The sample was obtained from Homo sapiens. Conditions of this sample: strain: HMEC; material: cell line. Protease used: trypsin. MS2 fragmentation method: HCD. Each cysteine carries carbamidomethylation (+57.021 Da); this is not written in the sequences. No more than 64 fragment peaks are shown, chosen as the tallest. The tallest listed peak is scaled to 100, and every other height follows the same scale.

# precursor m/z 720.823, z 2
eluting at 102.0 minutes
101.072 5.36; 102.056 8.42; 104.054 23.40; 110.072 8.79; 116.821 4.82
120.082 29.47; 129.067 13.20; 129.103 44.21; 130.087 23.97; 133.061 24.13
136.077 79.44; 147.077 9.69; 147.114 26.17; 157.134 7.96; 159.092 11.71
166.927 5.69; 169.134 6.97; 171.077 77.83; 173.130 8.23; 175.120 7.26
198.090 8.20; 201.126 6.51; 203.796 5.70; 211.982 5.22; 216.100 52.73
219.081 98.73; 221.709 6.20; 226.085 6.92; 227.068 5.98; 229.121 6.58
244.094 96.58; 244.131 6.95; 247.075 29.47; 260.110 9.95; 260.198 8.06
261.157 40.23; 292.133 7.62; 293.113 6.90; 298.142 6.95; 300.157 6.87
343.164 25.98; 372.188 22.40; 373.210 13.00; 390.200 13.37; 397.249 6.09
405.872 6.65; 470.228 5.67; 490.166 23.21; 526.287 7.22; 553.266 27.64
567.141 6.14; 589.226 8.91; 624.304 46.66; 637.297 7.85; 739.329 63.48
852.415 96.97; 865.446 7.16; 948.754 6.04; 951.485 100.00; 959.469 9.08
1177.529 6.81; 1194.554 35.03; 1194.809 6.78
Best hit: DMN[Deamidated]QVLDAYENK
Probability correct: 0.65
Also possible: DMNQ[Deamidated]VLDAYENK (0.30)
Too few site-determining ions to place the modification firmly.
Protein match: Tryptophan--tRNA ligase, cytoplasmic (WARS1, P23381)
Residues: 142-153
Organism: Homo sapiens
Neutral mass: 1439.631 Da
Labelled peaks, assuming the first: 147.114 = y1 | 261.157 = y2 | 390.200 = y3 | 553.266 = y4 | 624.304 = y5 | 739.329 = y6 | 852.415 = y7 | 951.485 = y8 | 247.075 = b2 | 490.166 = b4 | 589.226 = b5 | 129.103 = y1-H2O | 130.087 = y1-NH3 | 244.131 = y2-NH3 | 372.188 = y3-H2O | 219.081 = a2 | 201.126 = int(LD-CO) | 216.100 = int(N[Deamidated]Q-CO) | 229.121 = int(LD) | 244.094 = int(N[Deamidated]Q) | 293.113 = int(YE) | 300.157 = int(LDA) | 343.164 = int(N[Deamidated]QV) | 101.072 = immonium Q | 102.056 = immonium E | 104.054 = immonium M | 136.077 = immonium Y